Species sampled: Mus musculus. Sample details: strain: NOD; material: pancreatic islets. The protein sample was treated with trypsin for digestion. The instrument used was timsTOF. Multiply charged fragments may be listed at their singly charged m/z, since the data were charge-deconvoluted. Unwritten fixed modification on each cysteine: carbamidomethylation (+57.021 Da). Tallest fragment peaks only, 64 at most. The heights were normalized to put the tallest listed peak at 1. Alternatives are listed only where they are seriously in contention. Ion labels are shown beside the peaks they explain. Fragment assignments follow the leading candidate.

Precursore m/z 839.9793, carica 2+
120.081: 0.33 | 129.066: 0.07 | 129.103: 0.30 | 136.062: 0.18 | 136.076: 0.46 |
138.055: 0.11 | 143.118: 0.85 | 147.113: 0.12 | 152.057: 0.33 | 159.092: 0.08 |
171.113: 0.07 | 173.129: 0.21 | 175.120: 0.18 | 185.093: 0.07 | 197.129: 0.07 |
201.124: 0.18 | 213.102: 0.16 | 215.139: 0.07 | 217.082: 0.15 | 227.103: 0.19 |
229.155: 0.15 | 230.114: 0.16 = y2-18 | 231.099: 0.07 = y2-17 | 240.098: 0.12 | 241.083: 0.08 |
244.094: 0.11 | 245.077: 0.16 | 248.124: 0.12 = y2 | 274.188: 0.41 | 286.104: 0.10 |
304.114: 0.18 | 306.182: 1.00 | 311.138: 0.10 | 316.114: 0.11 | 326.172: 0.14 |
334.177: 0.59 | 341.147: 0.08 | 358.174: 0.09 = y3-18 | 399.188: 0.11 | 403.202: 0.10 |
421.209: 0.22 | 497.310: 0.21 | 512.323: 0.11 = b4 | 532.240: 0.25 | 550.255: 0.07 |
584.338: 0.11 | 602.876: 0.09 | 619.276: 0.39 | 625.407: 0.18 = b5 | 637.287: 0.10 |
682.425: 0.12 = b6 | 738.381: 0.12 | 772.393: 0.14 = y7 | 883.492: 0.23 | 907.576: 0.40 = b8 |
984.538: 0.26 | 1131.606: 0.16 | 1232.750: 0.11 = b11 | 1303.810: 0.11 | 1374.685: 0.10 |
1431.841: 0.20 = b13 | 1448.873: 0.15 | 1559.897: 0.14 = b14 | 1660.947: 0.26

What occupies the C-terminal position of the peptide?
Threonine, written T.

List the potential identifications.
RLLELGPKPEVAQQT [very strong]

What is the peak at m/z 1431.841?
mz=1431.841; ion=b13; description=the first 13 residues (RLLELGPKPEVAQ), charge 1+